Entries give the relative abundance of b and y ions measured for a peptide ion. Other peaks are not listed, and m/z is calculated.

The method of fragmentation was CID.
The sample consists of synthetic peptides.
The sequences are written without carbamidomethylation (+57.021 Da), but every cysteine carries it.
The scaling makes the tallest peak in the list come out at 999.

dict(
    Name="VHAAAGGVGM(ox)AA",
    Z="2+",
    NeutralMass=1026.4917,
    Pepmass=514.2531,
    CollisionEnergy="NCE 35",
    data=[(469.729,999,"b11^2"),(434.211,909,"b10^2"),(663.357,569,"b8"),(464.719,519,"y11^2"),(867.414,380,"b10"),(450.246,250,"b5"),(365.149,210,"y4"),(578.260,200,"y7"),(720.379,160,"b9"),(649.297,120,"y8"),(308.172,90,"b3"),(379.209,90,"b4"),(507.267,90,"b6"),(564.289,60,"b7"),(161.092,50,"y2"),(237.135,40,"b2"),(791.372,40,"y10"),(521.239,10,"y6")]
)

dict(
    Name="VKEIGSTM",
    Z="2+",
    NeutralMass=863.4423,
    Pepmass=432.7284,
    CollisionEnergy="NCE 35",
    data=[(470.297,999,"b4"),(715.398,529,"b7"),(637.286,360,"y6"),(395.159,290,"y4"),(228.171,270,"b2"),(251.106,270,"y2"),(765.381,260,"y7"),(150.058,240,"y1"),(614.351,230,"b6"),(527.319,170,"b5"),(357.213,150,"b3"),(508.244,120,"y5"),(338.138,70,"y3"),(358.203,70,"b7^2"),(383.194,10,"y7^2")]
)

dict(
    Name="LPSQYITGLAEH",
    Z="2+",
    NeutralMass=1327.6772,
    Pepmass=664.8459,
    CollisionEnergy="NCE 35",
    data=[(608.304,999,"y11^2"),(526.262,849,"y5"),(627.310,509,"y6"),(740.394,450,"y7"),(903.457,410,"y8"),(589.298,300,"b5"),(1118.548,300,"y10"),(1173.615,180,"b11"),(356.156,120,"y3"),(426.235,90,"b4"),(702.382,90,"b6"),(973.535,90,"b9"),(860.451,80,"b8"),(469.241,70,"y4"),(559.777,70,"y10^2"),(1031.516,70,"y9"),(1044.572,60,"b10"),(298.176,50,"b3"),(285.119,40,"y2"),(516.261,40,"y9^2"),(803.430,40,"b7"),(211.144,30,"b2"),(1215.600,30,"y11"),(314.158,20,"y6^2")]
)

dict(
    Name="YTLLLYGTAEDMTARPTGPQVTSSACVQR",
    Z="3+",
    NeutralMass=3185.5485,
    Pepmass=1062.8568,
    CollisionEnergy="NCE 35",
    data=[(1292.100,999,"y24^2"),(1210.568,909,"y23^2"),(1348.642,490,"y25^2"),(1096.015,370,"y20^2"),(744.367,360,"y14^2"),(1031.494,330,"y19^2"),(822.418,290,"y15^2"),(908.425,290,"y8"),(1182.057,280,"y22^2"),(857.936,160,"y16^2"),(973.980,160,"y18^2"),(1026.509,150,"b19^2"),(996.540,140,"b9"),(1405.184,140,"y26^2"),(949.472,120,"b17^2"),(1487.727,120,"y14"),(1699.836,120,"b15"),(1131.534,110,"y21^2"),(1140.073,110,"b21^2"),(850.422,100,"b15^2"),(1135.552,90,"y10"),(767.434,80,"b6"),(1007.494,80,"y9"),(1289.627,80,"y12"),(1442.696,80,"b27^2"),(1512.250,80,"y28^2"),(720.346,70,"y6"),(925.503,70,"b8"),(977.983,70,"b18^2"),(1125.583,70,"b10"),(1393.162,70,"b26^2"),(1543.735,70,"b14"),(604.370,60,"b5"),(645.317,60,"y12^2"),(807.378,60,"y7"),(1232.605,60,"y11"),(1234.112,60,"b23^2"),(1240.610,60,"b11"),(1461.726,60,"y27^2"),(898.948,50,"b16^2"),(1277.628,50,"b24^2"),(491.286,40,"b4"),(562.277,40,"y4"),(824.455,40,"b7"),(1190.596,40,"b22^2"),(1313.147,40,"b25^2"),(1371.650,40,"b12"),(1506.726,40,"b28^2"),(360.677,30,"y6^2"),(695.841,30,"y13^2"),(1090.538,30,"b20^2"),(1390.674,30,"y13"),(1472.698,30,"b13"),(378.202,20,"b3"),(454.716,20,"y8^2"),(504.251,20,"y9^2"),(616.806,20,"y11^2"),(1897.936,20,"b17"),(402.246,10,"y3"),(568.280,10,"y10^2")]
)

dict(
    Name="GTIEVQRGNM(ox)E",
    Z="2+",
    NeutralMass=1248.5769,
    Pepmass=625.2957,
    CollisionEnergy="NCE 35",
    data=[(551.769,999,"b10^2"),(750.320,599,"y6"),(784.431,514,"b7"),(849.388,371,"y7"),(546.261,342,"y9^2"),(978.431,285,"y8"),(466.160,257,"y4"),(500.271,257,"b5"),(955.496,257,"b9"),(295.096,228,"y2"),(401.203,171,"b4"),(841.453,114,"b8"),(489.719,86,"y8^2"),(409.139,57,"y3"),(478.251,57,"b9^2"),(1102.531,57,"b10")]
)

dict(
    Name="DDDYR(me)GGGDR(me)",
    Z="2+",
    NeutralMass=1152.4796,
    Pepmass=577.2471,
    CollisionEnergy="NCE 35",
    data=[(404.707,999,"y7^2"),(462.220,370,"y8^2"),(519.734,290,"y9^2"),(965.360,140,"b9"),(189.135,80,"y1"),(475.226,80,"y5"),(418.204,20,"y4"),(679.268,20,"b5"),(346.088,10,"b3"),(850.333,10,"b8")]
)

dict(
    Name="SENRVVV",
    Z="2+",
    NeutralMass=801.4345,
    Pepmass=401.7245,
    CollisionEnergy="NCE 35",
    data=[(343.185,999,"b6^2"),(685.363,979,"b6"),(586.367,639,"y5"),(217.155,290,"y2"),(118.086,100,"y1"),(293.687,60,"y5^2"),(487.226,60,"b4"),(316.223,20,"y3"),(472.324,20,"y4")]
)